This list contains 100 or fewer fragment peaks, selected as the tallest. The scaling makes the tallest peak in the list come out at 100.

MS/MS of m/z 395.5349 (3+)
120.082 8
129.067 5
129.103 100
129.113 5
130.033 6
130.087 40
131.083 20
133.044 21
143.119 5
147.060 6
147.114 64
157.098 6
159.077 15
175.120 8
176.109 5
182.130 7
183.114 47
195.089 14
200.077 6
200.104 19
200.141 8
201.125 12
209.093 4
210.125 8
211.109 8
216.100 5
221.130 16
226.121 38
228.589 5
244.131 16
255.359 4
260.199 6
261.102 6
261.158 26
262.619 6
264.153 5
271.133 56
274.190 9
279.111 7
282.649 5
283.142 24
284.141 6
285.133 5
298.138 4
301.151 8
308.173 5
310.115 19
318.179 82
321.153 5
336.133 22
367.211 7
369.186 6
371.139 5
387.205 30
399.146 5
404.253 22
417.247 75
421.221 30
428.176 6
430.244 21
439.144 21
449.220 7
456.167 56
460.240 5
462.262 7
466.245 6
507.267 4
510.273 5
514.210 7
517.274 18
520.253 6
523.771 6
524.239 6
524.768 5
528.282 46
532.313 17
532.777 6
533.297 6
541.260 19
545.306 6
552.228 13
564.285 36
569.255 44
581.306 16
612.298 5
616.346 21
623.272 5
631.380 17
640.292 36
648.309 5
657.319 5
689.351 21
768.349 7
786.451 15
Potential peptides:
* C(+71.04)SHGIAQVGNK 0.70
* something else 0.30
Precursor neutral mass: 1183.583 Da
Explained peaks: 147.11 is y1+, 261.16 is y2+, 131.08 is y2++, 318.18 is y3+, 417.25 is y4+, 545.31 is y5+, 616.35 is y6+, 786.45 is y8+, 462.26 is y9++, 399.15 is b3+, 200.08 is b3++, 456.17 is b4+, 228.59 is b4++, 569.26 is b5+, 285.13 is b5++, 640.29 is b6+, 768.35 is b7+, 129.10 is y1-H2O+, 130.09 is y1-NH3+, 244.13 is y2-NH3+, 301.15 is y3-NH3+, 528.28 is y5-NH3+, 147.06 is a1+, 428.18 is a4+, 541.26 is a5+, 612.30 is a6+, 308.17 is internal HGI

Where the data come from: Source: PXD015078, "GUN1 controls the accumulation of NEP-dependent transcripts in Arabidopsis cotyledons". Species: Arabidopsis thaliana. The peptides result from digestion with trypsin. The peptides were measured on Q Exactive.